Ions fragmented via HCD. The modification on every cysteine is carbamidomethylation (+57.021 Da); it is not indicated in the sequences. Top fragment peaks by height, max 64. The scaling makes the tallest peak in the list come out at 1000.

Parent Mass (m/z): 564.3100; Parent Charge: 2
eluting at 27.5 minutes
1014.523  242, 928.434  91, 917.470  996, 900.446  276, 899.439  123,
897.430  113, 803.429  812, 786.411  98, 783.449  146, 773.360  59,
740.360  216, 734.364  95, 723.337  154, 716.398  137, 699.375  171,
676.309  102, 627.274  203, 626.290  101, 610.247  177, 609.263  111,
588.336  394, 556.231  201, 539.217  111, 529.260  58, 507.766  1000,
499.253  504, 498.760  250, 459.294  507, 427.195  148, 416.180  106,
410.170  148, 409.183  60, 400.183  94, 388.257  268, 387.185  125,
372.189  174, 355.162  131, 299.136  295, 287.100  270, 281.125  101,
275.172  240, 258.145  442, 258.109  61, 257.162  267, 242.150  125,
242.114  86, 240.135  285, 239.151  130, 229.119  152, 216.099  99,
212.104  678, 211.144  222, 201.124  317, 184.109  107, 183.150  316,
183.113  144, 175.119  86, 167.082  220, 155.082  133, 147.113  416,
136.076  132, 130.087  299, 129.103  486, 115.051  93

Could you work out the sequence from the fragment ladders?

Precursor record: m/z 564.3100 | charge 2+ | neutral mass 1126.605 Da.

y ladder as read from the C-terminus, with water plus a proton (19.018) as the base:
y1 147.113: +128.095 = K
y2 275.172: +128.059 = Q
y3 388.257: +113.085 = L/I
y4 459.294: +71.037 = A
y5 588.336: +129.042 = E
y6 716.398: +128.062 = Q
y7 803.429: +87.031 = S
y8 917.470: +114.041 = N
y9 1014.523: +97.053 = P
Taking the last y ion from MH+ leaves 113.09 = L/I

In the b series, reading runs from the N-terminus and begins at a proton (1.007):
b2 211.144: +210.137 = a gap (could be L/I + P, in either order)
b 740.360: +529.216 = an unresolved gap
Interval from the last b ion to the full peptide (MH+ less H2O): 369.24 = an unresolved gap

The peptide comes out as LPNSQEALQK, calculated mass 1126.598 Da. The mass differences alone cannot distinguish L from I.

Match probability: 99%
Fragment matches: 147.113 y_1 | 275.172 y_2 | 388.257 y_3 | 459.294 y_4 | 588.336 y_5 | 716.398 y_6 | 803.429 y_7 | 917.470 y_8 | 1014.523 y_9 | 507.766 y_9++ | 211.144 b_2 | 740.360 b_7 | 129.103 y_1-H2O | 130.087 y_1-NH3 | 257.162 y_2-H2O | 258.145 y_2-NH3 | 699.375 y_6-NH3 | 900.446 y_8-NH3 | 498.760 y_9-H2O++ | 499.253 y_9-NH3++ | 723.337 b_7-NH3 | 183.150 a_2 | 184.109 PN-CO internal | 212.104 PN internal | 216.099 SQ internal | 242.150 LQ internal | 258.109 QE internal | 281.125 PNS-H2O internal | 299.136 PNS internal | 416.180 SQEA internal | 427.195 PNSQ internal | 627.274 PNSQEA internal